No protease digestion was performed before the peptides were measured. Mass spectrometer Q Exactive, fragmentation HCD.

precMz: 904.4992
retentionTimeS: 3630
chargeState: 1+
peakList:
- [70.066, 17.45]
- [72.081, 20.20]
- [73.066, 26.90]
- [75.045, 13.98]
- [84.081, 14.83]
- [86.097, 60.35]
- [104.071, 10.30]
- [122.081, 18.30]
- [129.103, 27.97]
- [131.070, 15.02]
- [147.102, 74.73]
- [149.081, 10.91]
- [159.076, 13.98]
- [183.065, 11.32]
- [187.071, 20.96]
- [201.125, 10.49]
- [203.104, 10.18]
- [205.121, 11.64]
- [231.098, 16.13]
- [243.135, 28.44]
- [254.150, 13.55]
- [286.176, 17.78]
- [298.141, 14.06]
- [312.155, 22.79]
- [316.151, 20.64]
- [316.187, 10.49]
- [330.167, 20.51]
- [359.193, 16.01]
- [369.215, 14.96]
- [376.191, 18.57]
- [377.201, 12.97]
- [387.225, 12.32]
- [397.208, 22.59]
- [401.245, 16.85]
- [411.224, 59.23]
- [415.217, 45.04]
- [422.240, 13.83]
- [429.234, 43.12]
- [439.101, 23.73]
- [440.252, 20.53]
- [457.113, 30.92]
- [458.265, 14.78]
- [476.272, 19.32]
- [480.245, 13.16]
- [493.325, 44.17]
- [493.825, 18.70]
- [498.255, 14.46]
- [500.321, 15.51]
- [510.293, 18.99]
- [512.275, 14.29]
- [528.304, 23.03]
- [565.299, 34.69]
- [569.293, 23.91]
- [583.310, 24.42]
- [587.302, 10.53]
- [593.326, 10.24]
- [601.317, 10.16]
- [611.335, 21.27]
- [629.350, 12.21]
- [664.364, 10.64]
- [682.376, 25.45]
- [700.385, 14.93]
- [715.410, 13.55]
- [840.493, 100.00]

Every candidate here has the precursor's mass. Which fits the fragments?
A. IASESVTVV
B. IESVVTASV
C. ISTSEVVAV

Option B. The number of matched b and y ions is 1 for A, 9 for B and 1 for C.

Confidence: confident
Peaks accounted for:
72.081 immonium V
86.097 immonium L/I
205.121 y2
243.135 b2
286.176 int(SVV)
298.141 int(ESV-H2O)
316.151 int(ESV)
330.167 b3
359.193 y4-H2O
377.201 y4
387.225 int(SVVT)
411.224 b4-H2O
415.217 int(ESVV)
429.234 b4
458.265 y5-H2O
476.272 y5
510.293 b5-H2O
528.304 b5
611.335 b6-H2O
629.350 b6
682.376 b7-H2O
700.385 b7